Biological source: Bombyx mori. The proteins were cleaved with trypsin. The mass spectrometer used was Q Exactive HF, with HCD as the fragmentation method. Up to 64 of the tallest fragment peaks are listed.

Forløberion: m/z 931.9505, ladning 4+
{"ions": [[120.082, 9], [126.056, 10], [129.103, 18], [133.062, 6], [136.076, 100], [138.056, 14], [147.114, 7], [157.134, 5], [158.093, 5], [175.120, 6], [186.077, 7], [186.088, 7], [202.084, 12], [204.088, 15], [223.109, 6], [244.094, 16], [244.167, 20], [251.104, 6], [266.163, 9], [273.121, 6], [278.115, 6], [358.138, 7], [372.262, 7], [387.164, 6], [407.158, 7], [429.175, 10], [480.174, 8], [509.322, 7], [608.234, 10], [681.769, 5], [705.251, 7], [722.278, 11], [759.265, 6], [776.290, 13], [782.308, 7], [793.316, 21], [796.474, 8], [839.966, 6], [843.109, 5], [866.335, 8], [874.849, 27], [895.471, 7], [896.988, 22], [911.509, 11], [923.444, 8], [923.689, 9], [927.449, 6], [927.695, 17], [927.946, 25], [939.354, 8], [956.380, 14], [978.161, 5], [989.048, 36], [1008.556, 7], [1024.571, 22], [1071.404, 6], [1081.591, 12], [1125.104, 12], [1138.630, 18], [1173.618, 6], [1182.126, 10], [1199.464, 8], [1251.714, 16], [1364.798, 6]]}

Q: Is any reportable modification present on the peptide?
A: None.

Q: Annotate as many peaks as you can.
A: 147.114 (y1), 244.167 (y2), 372.262 (y3), 509.322 (y4), 796.474 (y7), 266.163 (y7+++), 1138.630 (y10), 1251.714 (y11), 1364.798 (y12), 839.966 (y15++), 896.988 (y16++), 989.048 (y18++), 1081.591 (y20++), 1125.104 (y21++), 1182.126 (y22++), 978.161 (y26+++), 251.104 (b2), 480.174 (b4), 608.234 (b5), 722.278 (b6), 793.316 (b7), 956.380 (b8), 1071.404 (b9), 1199.464 (b10), 129.103 (y1-H2O), 1173.618 (y22-NH3++), 705.251 (b6-NH3), 776.290 (b7-NH3), 939.354 (b8-NH3), 223.109 (a2), 927.449 (p-H2O++++), 927.695 (p-NH3++++), 158.093 (internal-NA-CO), 186.088 (internal-NA), 202.084 (internal-SN), 244.094 (internal-DQ), 273.121 (internal-SNA), 278.115 (internal-YN), 358.138 (internal-NDQ), 387.164 (internal-NSNA), 407.158 (internal-YDQ), 429.175 (internal-DQNA), 136.076 (imm Y), 927.946 (p-NH3++++ isotope)

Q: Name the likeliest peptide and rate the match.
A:
1. YSNDQNAYDQYNSNALANNEAIINIDTSVHKPK	99%

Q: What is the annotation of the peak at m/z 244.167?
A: Ion y2 is the peak at m/z 244.167: the last 2 residues (PK), charge 1+.

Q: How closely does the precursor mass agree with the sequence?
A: Theoretical m/z 931.9423; mass error +8.8 ppm.